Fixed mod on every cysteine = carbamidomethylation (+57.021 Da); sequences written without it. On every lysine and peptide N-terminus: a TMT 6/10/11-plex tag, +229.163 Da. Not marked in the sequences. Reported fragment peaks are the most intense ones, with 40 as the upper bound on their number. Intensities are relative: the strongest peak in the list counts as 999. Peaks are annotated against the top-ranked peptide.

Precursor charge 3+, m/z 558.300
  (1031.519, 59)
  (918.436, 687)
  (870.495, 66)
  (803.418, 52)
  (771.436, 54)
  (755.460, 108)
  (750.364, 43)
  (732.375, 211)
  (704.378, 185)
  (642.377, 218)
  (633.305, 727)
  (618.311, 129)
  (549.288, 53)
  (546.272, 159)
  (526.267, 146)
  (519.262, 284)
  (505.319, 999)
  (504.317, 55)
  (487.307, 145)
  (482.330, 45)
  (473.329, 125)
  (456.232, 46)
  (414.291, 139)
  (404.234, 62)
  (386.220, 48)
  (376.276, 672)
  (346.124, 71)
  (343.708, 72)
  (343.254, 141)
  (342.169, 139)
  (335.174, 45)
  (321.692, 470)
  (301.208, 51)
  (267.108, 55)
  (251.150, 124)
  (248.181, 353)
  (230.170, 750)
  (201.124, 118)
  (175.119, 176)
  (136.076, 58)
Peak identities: 376.28 = y1 +K, 505.32 = y2 +E, 642.38 = y3 +H, 321.69 = y3^2+, 755.46 = y4 +L, 870.50 = y5 +D, 404.23 = b2 +SS, 519.26 = b3 +D, 633.31 = b4 +N, 732.38 = b5 +V, 918.44 = b7 +AD, 1031.52 = b8 +L, 487.31 = y2-H2O, 386.22 = b2-H2O, 704.38 = a5, 251.15 = LH internal, 267.11 = HE internal, 230.17 = intact tag
Putative peptide: SSDNVADLHEK
Confidence: 0.99
Mods: only the fixed ones; Chemical formula: C65[13C]8H119N17[15N]2O25; Calculated mass: 1671.8834 Da; Intensity explained: 72%; Backbone bonds with an ion: 9 of 10; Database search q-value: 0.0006; Protein: Proteasome subunit beta type-5 (PSMB5, P28074); Residues: 247-257; Taxon: Homo sapiens; Neutral mass: 1671.878 Da; Order not fixed by the main ion series: S1-S2

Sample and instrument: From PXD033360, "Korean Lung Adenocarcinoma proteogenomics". The sample is from Homo sapiens. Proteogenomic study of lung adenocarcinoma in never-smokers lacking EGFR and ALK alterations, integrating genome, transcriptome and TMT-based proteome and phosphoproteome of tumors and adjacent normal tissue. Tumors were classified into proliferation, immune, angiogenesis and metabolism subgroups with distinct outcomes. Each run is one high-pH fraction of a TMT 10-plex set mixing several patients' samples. Sample details: material: lung tissue; clinical group: never-smoker lung adenocarcinoma without EGFR or ALK alteration; extract: tryptic peptides, high-pH reversed-phase fraction, global proteome; fraction: 12. Protease used: trypsin. Measured on Q Exactive (HCD).